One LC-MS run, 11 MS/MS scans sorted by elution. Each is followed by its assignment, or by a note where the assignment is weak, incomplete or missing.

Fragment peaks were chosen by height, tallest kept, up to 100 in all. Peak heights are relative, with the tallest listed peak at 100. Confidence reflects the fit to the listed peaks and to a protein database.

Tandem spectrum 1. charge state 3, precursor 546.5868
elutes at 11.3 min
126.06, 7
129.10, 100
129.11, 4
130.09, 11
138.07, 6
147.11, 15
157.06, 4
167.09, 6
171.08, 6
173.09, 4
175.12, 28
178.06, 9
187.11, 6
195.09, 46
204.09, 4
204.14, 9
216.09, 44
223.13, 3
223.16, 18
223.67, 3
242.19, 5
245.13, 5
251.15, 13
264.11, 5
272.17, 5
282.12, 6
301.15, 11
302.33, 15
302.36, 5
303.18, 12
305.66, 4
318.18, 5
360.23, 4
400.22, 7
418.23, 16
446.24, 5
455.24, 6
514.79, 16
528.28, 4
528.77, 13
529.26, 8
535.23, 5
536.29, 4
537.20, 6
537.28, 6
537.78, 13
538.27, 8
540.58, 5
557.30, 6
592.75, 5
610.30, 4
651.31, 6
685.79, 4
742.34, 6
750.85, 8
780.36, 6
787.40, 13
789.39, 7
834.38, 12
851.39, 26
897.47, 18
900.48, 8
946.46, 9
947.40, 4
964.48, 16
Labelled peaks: 129.10 = y1-H2O; 223.16 = a2; 147.11 = y1; 251.15 = b2; 301.15 = y3-NH3; 130.09 = y1-NH3; 204.14 = y2; 750.85 = y12++; 187.11 = y2-NH3; 455.24 = y4; 742.34 = y12-NH3++; 540.58 = precursor-H2O+++; 318.18 = y3; 685.79 = y11-NH3++; 129.11 = imm. R
Best hit: HLDEC[Carbamidomethyl]REKDHNGK
Assignment confidence: 95%
Bond coverage: 6 of 12
Stretches of unproven order: D3-D9

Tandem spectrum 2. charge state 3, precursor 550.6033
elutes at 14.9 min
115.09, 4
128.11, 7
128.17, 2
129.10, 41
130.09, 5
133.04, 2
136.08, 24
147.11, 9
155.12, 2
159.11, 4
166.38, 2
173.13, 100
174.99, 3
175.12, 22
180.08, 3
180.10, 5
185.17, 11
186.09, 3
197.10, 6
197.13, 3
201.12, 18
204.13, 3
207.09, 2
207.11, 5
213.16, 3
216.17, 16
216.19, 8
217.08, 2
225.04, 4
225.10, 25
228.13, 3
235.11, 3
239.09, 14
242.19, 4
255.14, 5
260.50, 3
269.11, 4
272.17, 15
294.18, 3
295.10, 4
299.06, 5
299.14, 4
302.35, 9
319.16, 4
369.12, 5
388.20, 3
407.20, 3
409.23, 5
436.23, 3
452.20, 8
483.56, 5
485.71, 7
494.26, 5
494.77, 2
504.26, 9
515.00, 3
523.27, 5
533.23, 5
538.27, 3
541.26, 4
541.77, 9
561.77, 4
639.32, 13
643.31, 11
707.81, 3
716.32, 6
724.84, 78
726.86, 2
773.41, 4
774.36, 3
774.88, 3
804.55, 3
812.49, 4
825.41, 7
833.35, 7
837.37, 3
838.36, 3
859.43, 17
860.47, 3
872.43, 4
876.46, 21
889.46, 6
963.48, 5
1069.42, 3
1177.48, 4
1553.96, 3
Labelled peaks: 225.10 = b2; 175.12 = y1; 272.17 = y2; 639.32 = y5; 825.41 = y7; 197.10 = a2; 409.23 = y3; 255.14 = y2-NH3; 407.20 = b4-H2O; 538.27 = y4; 207.09 = b2-H2O
Best hit: SHSLNAGGTSVTEHPR
Assignment confidence: 90%
Lower-ranked matches: TVYYDREQAHNPR selected as M+1, 5%
Another sequence also explains some of the peaks.
Bond coverage: 7 of 15
Stretches of unproven order: S1-H2, S3-T9, S10-V11

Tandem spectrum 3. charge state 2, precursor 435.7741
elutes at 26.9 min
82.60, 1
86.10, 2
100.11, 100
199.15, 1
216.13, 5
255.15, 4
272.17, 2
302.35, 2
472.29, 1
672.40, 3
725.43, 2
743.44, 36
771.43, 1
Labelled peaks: none made
Best hit: none found

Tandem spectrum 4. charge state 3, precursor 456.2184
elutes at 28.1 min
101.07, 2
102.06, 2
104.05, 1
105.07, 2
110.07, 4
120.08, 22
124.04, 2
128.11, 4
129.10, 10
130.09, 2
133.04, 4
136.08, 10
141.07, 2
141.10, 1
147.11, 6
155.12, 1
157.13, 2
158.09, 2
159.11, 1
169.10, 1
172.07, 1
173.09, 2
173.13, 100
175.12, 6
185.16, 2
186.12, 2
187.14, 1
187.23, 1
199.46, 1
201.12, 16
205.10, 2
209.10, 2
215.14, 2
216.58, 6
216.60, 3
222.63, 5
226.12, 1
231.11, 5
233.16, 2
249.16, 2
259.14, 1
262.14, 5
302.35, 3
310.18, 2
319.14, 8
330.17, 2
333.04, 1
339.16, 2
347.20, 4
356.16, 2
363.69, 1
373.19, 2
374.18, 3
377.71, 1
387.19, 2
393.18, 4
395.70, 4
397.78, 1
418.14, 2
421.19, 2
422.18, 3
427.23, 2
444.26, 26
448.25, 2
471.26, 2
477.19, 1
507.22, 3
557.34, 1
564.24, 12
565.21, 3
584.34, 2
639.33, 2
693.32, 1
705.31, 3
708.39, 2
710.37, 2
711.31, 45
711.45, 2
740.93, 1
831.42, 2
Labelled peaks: none made
Best hit: unknown

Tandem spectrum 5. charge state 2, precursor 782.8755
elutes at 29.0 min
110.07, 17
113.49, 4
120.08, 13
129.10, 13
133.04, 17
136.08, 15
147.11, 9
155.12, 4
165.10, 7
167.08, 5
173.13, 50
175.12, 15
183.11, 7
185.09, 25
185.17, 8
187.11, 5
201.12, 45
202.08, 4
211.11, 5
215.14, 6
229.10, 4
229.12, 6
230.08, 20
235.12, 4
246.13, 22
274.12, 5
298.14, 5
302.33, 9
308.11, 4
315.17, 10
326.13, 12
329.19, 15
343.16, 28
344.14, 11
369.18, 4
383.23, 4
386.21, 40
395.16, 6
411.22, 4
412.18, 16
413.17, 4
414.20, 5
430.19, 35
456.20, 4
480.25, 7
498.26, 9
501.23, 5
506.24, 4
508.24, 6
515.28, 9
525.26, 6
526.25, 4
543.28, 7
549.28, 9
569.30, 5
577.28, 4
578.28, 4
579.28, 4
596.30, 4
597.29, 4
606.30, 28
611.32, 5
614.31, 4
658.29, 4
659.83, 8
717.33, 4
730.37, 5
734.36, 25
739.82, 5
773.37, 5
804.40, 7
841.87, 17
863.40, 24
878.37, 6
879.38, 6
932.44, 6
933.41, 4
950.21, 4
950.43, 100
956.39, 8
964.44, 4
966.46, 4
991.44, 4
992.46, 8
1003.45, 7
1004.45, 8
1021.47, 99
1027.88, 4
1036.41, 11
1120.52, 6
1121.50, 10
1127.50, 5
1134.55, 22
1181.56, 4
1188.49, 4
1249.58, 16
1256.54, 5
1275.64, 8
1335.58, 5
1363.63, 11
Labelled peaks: none made
Best hit: no peptide assigned

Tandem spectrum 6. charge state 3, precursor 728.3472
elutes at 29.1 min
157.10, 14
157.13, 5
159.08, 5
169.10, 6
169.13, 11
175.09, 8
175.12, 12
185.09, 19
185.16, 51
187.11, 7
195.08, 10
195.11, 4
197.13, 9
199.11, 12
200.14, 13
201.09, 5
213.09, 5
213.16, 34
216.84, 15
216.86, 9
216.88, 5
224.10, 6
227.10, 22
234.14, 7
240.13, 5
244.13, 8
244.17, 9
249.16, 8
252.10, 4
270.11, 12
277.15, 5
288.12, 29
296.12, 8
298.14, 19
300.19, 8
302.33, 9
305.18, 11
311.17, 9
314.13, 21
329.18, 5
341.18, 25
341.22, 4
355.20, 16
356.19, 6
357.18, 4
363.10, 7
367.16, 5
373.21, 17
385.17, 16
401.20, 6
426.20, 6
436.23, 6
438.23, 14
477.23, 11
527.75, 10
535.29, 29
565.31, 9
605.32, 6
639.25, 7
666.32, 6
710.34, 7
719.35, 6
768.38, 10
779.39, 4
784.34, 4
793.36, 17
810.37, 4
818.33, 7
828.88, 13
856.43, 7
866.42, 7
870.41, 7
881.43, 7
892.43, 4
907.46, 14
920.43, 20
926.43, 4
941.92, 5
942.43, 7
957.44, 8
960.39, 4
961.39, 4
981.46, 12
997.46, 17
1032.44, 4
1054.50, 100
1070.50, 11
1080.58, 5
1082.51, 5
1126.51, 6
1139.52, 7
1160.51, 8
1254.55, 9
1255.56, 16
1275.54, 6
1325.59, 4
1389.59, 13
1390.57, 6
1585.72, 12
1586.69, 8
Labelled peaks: none made
Best hit: unidentified

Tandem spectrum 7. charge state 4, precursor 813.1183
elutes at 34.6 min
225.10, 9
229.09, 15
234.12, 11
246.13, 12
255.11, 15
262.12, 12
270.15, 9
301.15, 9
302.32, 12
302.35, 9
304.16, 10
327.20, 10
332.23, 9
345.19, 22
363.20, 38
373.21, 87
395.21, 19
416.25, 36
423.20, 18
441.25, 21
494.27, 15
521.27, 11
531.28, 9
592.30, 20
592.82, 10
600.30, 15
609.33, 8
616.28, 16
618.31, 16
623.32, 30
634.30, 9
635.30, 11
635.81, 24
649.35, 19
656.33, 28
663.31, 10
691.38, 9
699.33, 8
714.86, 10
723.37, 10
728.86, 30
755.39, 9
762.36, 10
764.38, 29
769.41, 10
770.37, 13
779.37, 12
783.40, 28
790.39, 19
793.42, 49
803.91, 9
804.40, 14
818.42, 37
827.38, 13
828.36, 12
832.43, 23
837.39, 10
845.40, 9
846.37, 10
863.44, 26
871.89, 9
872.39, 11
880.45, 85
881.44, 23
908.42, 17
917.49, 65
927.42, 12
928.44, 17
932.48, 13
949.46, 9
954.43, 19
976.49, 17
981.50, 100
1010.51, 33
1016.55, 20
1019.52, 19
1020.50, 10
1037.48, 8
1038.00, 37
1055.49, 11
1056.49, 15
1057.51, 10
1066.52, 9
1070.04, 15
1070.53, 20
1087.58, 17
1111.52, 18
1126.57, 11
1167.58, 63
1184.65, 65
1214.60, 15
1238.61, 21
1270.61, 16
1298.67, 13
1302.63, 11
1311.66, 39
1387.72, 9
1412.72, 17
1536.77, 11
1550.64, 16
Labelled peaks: 1311.66 = y12; 1010.51 = y9; 764.38 = y7; 656.33 = y12++; 863.44 = y8; 649.35 = y6; 954.43 = y26+++; 1214.60 = y11; 332.23 = y3; 531.28 = y5-NH3
Best hit: TATDPATSC[Carbamidomethyl]VTEKEC[Carbamidomethyl]TDAPGFFVDTTDGKK
Assignment confidence: 90%
Bond coverage: 8 of 29
Stretches of unproven order: T1-D4, P5-A18, G20-F21, T25-D27, G28-K30

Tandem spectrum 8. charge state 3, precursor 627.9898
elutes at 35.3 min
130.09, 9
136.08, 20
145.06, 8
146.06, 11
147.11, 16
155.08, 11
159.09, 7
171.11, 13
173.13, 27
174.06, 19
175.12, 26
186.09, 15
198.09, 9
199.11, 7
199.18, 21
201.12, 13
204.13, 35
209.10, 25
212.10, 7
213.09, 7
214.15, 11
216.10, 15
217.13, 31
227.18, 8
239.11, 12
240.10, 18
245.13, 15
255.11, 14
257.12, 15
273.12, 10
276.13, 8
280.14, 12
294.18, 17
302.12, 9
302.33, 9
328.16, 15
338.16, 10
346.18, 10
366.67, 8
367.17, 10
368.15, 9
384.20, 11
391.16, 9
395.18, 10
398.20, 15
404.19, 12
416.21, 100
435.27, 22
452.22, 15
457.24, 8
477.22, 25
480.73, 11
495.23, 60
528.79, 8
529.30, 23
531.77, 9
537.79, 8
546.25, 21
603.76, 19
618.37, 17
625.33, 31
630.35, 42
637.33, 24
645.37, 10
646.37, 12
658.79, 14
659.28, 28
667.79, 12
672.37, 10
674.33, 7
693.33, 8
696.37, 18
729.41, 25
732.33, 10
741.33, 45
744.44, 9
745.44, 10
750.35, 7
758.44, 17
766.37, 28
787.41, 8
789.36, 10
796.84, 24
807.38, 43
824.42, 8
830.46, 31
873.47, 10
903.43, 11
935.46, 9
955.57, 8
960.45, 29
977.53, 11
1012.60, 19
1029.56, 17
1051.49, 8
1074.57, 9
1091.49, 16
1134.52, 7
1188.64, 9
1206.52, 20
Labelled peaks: 416.21 = y4; 495.23 = b5; 807.38 = b9; 630.35 = y6; 204.13 = y2; 830.46 = y8; 729.41 = y7; 477.22 = b5-H2O; 209.10 = b2; 529.30 = y5; 147.11 = y1; 216.10 = internal TGG; 328.16 = internal PFT-H2O; 398.20 = y4-H2O; 280.14 = b3; 239.11 = b5-H2O++; 404.19 = b9++; 977.53 = y9; 789.36 = b9-H2O; 338.16 = b7-H2O++; 395.18 = b9-H2O++; 346.18 = internal PFT; 367.17 = b4; 130.09 = y1-NH3; 1074.57 = y10; 198.09 = internal TGG-H2O; 693.33 = b7; 528.79 = y10-H2O++; 366.67 = b8-H2O++; 537.79 = y10++; 1051.49 = b11; 750.35 = b8; 212.10 = internal GGP
Best hit: HAASQPTGGPFTVTLPDGK selected as M+1
Assignment confidence: 90%
Bond coverage: 15 of 18
Stretches of unproven order: H1-A2, P6-T7, P16-D17

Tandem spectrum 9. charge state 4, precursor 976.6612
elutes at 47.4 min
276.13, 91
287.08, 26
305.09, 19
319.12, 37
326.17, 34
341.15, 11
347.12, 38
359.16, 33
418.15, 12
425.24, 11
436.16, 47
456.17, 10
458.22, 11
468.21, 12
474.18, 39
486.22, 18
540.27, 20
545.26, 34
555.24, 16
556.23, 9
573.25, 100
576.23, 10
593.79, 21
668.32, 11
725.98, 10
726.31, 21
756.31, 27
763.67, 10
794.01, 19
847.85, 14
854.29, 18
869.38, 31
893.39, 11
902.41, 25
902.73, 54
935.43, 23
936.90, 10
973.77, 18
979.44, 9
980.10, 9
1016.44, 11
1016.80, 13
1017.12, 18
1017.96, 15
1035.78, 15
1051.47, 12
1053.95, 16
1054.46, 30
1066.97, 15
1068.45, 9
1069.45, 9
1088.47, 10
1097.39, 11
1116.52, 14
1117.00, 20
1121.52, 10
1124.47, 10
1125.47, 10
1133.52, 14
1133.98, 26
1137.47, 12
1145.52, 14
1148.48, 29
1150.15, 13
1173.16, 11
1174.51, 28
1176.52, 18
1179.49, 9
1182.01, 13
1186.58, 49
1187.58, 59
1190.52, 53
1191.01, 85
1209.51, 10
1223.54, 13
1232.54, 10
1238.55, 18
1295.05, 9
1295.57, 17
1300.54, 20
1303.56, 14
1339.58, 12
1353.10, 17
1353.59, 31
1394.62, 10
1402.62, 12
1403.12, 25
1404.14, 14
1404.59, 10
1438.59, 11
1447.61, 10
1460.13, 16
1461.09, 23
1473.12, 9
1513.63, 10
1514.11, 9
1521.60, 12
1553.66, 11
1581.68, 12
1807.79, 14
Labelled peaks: none made
Best hit: no confident match

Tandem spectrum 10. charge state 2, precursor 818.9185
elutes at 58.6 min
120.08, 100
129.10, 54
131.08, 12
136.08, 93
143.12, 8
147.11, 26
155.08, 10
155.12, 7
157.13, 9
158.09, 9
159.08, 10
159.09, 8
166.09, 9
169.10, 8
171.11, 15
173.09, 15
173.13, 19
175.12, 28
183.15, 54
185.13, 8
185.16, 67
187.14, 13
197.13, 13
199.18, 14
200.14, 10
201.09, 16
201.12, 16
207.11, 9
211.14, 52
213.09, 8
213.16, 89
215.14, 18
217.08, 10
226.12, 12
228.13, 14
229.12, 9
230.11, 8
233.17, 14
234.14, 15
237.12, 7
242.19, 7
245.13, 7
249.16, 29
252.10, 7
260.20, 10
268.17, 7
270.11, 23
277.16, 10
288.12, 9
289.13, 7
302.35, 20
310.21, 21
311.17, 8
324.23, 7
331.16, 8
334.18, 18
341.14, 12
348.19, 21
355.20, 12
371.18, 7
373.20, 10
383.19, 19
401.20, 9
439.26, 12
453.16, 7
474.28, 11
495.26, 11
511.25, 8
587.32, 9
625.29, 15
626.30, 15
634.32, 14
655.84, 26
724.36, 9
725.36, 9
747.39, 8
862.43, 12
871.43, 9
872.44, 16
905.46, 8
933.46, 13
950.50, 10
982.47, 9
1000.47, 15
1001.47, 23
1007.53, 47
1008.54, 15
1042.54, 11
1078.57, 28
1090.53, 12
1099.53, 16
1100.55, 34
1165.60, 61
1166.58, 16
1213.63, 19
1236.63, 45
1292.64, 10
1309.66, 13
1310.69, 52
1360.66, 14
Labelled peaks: 120.08 = imm. F; 1165.60 = y10; 1007.53 = y8; 1236.63 = y11; 175.12 = y1; 1078.57 = y9; 270.11 = b3-H2O; 383.19 = b4-H2O; 201.09 = b2; 173.09 = a2; 474.28 = y3; 495.26 = y8-H2O++; 950.50 = y7; 401.20 = b4; 288.12 = b3; 158.09 = y1-NH3; 159.09 = imm. W; 230.11 = internal ASA
Best hit: EASIASAGSIFEWLR
Assignment confidence: 98%
Bond coverage: 9 of 14
Stretches of unproven order: E1-A2, S9-E12, W13-L14
Another precursor seems to contribute: VLLPLVEFVNYNSK (2+, m/z 817.96): 147.11 = y1; 213.16 = b2; 234.14 = y2; 348.19 = y3; 511.25 = y4; 625.29 = y5; 724.36 = y6; 871.43 = y7; 1000.47 = y8

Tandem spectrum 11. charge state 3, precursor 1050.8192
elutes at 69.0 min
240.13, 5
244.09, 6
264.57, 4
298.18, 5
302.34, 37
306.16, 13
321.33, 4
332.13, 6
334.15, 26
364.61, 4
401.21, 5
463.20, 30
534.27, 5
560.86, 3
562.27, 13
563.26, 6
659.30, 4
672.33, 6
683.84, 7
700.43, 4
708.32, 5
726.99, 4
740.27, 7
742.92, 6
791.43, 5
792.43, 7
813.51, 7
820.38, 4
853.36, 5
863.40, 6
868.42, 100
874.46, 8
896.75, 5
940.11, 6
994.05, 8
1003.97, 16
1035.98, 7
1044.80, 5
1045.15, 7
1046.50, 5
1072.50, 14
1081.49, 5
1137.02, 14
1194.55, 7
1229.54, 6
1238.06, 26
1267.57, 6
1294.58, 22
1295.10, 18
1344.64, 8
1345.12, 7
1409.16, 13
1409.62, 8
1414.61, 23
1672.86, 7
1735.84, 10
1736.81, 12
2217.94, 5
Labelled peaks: none made
Best hit: unknown

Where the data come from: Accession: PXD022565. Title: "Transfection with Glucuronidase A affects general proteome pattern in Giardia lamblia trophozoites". Sampled organism(s): Giardia duodenalis assemblage B. Recorded for this sample: strain: WBC6; material: trophozoites; genotype: wild type (untransfected); medium: modified TYI-S-33. Protein digestion was performed with trypsin. Fragmentation: HCD; instrument: Q Exactive HF.